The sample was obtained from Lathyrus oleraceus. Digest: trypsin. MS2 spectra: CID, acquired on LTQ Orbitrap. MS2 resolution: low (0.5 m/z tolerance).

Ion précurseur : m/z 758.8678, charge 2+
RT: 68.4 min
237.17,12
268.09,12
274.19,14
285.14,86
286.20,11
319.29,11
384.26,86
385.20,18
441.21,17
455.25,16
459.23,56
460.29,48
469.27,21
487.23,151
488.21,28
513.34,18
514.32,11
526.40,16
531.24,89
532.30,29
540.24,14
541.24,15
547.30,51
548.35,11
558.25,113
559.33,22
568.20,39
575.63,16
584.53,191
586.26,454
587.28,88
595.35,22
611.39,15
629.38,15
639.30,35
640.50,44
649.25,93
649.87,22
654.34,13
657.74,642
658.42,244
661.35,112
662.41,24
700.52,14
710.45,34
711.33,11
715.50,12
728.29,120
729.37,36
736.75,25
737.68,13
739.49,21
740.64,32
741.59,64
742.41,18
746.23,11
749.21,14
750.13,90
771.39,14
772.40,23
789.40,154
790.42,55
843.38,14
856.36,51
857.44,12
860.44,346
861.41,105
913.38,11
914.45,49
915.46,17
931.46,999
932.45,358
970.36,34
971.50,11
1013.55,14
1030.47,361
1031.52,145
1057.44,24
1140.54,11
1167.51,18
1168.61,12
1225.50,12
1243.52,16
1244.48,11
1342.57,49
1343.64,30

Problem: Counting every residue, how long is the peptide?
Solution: Number of residues: 13.

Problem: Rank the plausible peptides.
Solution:
- SDFHVAAQNSWVR - 0.99

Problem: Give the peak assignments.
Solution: 459.23 a4, 460.29 y3, 469.27 b4-H2O, 487.23 b4, 488.21 b4 13C, 547.30 y4, 548.35 y4 13C, 558.25 a5, 568.20 b5-H2O, 584.53 y10++, 586.26 b5, 587.28 b5 13C, 639.30 b6-H2O, 657.74 y11++, 661.35 y5, 662.41 y5 13C, 710.45 b7-H2O, 711.33 b7-H2O 13C, 728.29 b7, 729.37 b7 13C, 750.13 parent-H2O++, 772.40 y6-NH3, 789.40 y6, 790.42 y6 13C, 856.36 b8, 857.44 b8 13C, 860.44 y7, 861.41 y7 13C, 914.45 y8-NH3, 915.46 y8-NH3 13C, 931.46 y8, 932.45 y8 13C, 970.36 b9, 971.50 b9 13C, 1030.47 y9, 1031.52 y9 13C, 1057.44 b10, 1342.57 b12, 1343.64 b12 13C

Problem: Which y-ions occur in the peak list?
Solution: y3, y4, y5, y6, y7, y8, y9, y10 and y11.

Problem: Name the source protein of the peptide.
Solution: Triose-phosphate isomerase (KIW84_033043, A0A9D4XZL2, Pisum sativum), residues 58 to 70; the same sequence is also encoded elsewhere (other genes: 1).

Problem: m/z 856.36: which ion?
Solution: m/z 856.36 is labelled b8, which refers to the first 8 residues (SDFHVAAQ), charge 1+.

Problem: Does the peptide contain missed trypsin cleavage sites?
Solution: There are none.